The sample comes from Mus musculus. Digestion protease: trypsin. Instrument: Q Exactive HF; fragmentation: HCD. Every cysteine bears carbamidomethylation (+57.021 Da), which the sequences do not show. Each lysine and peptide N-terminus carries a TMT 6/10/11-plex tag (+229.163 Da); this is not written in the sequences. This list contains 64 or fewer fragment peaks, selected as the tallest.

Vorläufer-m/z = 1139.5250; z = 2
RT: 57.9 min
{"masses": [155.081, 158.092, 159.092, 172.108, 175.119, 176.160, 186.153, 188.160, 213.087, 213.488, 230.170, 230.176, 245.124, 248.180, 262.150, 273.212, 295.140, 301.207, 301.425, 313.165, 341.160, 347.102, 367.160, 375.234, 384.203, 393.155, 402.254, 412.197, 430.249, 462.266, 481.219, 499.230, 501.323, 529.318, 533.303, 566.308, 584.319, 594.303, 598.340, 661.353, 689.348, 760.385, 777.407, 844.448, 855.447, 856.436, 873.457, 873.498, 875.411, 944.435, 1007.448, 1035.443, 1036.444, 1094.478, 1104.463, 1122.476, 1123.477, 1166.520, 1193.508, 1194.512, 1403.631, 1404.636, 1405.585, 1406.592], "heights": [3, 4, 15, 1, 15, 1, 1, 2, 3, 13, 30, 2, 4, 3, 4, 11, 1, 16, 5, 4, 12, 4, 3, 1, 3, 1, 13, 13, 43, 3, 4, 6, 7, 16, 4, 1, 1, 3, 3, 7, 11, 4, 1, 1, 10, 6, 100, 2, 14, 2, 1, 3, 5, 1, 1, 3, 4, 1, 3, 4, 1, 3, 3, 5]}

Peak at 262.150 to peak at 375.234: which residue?
The gap amounts to 113.084; the matching residue is leucine or isoleucine (L/I) at residue mass 113.084.

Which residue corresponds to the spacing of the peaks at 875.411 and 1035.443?
The difference is 160.032, which corresponds to cysteine (C) with carbamidomethylation, residue mass 160.031.

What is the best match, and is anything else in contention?
AEVCADCSAPDPGWASISR - 0.99

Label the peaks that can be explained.
873.457 = y8, 430.249 = b2, 230.170 = intact tag, 301.207 = b1, 529.318 = b3, 159.092 = immonium W, 175.119 = y1, 875.411 = b6, 402.254 = a2, 412.197 = PGWA internal, 341.160 = PGW internal, 273.212 = a1, 689.348 = b4, 855.447 = y8-18, 661.353 = a4, 501.323 = a3, 499.230 = PGWAS internal, 856.436 = y8-17, 347.102 = CAD internal, 760.385 = b5, 1194.512 = b9 M+1, 158.092 = y1-17, 533.303 = y5, 1123.477 = b8 M+1, 262.150 = y2, 245.124 = y2-17, 1035.443 = b7, 1122.476 = b8, 1193.508 = b9, 462.266 = y4, 213.087 = PD internal, 155.081 = PG internal, 367.160 = PDPG internal, 1405.585 = b11, 1007.448 = a7, 1094.478 = a8, 1403.631 = y13, 1104.463 = b8-18, 375.234 = y3

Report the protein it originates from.
ARF GTPase-activating protein GIT1 (Git1, Q68FF6), residues 8 to 26.